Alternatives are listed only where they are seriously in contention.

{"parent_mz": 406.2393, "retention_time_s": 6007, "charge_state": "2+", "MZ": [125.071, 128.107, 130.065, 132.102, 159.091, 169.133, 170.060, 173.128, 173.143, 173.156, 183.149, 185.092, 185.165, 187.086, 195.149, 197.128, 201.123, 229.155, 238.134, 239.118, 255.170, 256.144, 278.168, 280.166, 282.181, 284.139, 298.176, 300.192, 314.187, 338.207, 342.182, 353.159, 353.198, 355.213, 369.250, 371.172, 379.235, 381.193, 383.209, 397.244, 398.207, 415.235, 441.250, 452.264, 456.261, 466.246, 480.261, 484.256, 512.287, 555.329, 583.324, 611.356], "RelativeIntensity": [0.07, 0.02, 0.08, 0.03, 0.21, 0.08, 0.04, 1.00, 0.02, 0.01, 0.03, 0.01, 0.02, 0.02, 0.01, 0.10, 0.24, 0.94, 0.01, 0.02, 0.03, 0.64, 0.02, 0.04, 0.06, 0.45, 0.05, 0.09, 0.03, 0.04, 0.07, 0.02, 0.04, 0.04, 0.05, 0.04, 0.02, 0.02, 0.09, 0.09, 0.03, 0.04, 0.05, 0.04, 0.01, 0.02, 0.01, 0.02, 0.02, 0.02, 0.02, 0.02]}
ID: SLVPWPL (99%)
Precursor error: +0.1 ppm; Backbone bonds with an ion: 5 of 6; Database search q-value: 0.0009; Specificity: one end was not made by the enzyme; Order taken from the database: S1-L2
Assigned peaks: y1 +L at 132.102, y2 +P at 229.155, y3 +W at 415.235, y4 +P at 512.287, y5 +V at 611.356, b2 +SL at 201.123, b3 +V at 300.192, b4 +P at 397.244, b5 +W at 583.324, b3-18 at 282.181, b4-18 at 379.235, a2 at 173.128, a4 at 369.250, a5 at 555.329, int VP-28 at 169.133, int VP at 197.128, int PW-28 at 256.144, int PW at 284.139, int PWP at 381.193, int VPW at 383.209, int VPWP at 480.261, immonium W at 159.091

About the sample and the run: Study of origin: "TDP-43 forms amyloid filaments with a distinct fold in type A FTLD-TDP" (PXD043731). Species sampled: Homo sapiens. Cleavage enzyme: chymotrypsin. Spectra were acquired by HCD fragmentation; the instrument was Orbitrap Eclipse.